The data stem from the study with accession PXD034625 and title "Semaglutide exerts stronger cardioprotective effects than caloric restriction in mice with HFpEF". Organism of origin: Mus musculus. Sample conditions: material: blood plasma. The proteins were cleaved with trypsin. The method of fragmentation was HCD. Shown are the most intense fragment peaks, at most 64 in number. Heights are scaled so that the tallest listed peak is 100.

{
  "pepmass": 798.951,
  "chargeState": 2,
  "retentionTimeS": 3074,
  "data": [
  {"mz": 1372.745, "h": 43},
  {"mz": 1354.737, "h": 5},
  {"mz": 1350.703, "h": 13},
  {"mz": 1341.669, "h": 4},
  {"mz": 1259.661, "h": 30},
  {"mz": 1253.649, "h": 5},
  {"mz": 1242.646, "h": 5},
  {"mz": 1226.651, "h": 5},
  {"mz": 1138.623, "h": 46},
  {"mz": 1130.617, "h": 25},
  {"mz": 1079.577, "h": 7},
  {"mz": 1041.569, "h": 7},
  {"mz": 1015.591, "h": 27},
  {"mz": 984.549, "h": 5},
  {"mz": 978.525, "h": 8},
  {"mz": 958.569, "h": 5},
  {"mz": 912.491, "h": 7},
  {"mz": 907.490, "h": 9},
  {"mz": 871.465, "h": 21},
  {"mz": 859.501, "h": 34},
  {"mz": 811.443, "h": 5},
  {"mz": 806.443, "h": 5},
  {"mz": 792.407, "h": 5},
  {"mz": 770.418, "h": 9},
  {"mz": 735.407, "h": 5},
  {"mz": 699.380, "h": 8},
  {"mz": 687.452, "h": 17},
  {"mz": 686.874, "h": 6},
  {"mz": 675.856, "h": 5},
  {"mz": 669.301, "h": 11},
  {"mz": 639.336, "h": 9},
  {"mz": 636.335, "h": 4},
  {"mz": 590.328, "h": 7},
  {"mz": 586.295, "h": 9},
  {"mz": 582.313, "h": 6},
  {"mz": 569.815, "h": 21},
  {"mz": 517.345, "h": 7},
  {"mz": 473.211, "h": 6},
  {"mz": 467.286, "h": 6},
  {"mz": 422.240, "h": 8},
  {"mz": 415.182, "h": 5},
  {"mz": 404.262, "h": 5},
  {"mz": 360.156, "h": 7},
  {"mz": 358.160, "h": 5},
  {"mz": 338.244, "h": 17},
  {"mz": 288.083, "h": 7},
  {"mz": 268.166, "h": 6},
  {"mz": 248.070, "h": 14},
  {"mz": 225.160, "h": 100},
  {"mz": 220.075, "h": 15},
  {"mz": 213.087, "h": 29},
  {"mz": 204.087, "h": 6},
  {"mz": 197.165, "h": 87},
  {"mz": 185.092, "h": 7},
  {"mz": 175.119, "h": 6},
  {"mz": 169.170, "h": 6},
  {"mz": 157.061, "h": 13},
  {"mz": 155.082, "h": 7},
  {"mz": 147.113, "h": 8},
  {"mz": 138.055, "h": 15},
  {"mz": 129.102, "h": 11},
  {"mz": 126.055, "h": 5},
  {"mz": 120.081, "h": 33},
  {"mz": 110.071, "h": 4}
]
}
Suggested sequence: (+26.02)-VVIEDGVGDAVLTRK, probability 0.80; else other, probability 0.20
Observed mass: 1595.887 Da
Fragment annotation: 225.16: b2 | 197.17: a2 | 1372.75: y13 | 859.50: y8 | 1259.66: y12 | 1015.59: y10 | 1130.62: y11 | 338.24: b3 | 687.45: y6 | 129.10: y1-H2O | 639.34: b6 | 147.11: y1 | 517.35: y4 | 467.29: b4 | 582.31: b5 | 686.87: y13^2 | 958.57: y9 | 404.26: y3 | 415.18: IEDG internal | 1354.74: y13-H2O | 358.16: IED internal